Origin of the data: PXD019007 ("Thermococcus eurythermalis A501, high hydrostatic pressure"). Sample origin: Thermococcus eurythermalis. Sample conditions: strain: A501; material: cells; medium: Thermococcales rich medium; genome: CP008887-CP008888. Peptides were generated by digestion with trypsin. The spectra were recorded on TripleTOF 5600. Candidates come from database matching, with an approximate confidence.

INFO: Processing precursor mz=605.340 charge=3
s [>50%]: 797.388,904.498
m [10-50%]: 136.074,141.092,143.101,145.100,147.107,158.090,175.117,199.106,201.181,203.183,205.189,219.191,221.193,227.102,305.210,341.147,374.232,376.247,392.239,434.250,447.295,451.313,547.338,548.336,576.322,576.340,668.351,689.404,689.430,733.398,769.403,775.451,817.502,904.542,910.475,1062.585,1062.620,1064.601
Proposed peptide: [+304.2054]-AYEELPENIK[+304.2054], confident, 99%
Molecular formula: C68[13C]14H132N18[15N]2O25
Calculated monoisotopic mass: 1813.0083 Da
Explained intensity: 25%
Bond coverage: 5 of 9
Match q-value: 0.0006
Protein match: Translation initiation factor 2 subunit beta (eif2b, A0A097QT90)
Protein's organism: Thermococcus eurythermalis
Neutral mass: 1812.998 Da
Assignments: imm. Y = 136.074; cleaved tag = 305.210; b1 = 376.247; y1 = 451.313; b3 = 668.351; a4 = 769.403; b4 = 797.388; y5 = 904.542; b5 = 910.475